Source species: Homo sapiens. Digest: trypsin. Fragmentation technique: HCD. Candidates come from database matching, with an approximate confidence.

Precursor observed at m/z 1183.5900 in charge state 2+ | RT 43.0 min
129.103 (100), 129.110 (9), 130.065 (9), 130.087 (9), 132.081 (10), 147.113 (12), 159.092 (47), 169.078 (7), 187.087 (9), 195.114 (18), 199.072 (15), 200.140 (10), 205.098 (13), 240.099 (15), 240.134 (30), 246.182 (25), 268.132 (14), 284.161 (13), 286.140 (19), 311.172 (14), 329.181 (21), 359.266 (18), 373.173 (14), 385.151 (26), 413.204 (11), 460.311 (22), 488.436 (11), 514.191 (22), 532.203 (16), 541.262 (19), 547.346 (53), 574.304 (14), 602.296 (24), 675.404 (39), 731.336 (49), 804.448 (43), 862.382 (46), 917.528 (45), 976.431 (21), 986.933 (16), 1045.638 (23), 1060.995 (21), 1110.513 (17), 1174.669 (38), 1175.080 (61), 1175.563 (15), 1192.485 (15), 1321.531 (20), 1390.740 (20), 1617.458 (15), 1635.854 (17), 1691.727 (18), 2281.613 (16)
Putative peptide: AKESWEMNSEEKLEQSTIVK 90%
PTMs: none
Elemental formula: C101H164N26O37S
Calculated mass: 2365.1471 Da
Error: +7.7 ppm
Share of listed intensity explained: 71%
Cleavages seen: 16 of 19
Protein: Peptidyl-prolyl cis-trans isomerase FKBP4 (FKBP4, Q02790)
Organism: Homo sapiens
Precursor neutral mass: 2365.165 Da
Order not shown by the fragments: A1-K2, S4-W5, S9-E10
Identified fragments:
ion	m/z
y1-H2O	129.10
y1-NH3	130.09
y1	147.11
imm(W)	159.09
b2	200.14
y2	246.18
b3-H2O	311.17
b3	329.18
y3	359.27
y4	460.31
ESWE internal	532.20
y5	547.35
b5	602.30
y6	675.40
b6	731.34
y7	804.45
b7	862.38
y8	917.53
b8	976.43
y9	1045.64
b18++	1061.00
b19++	1110.51
y10	1174.67
parent-NH3++	1175.08
b10	1192.49
b11	1321.53
y12	1390.74
y14	1635.85
b14	1691.73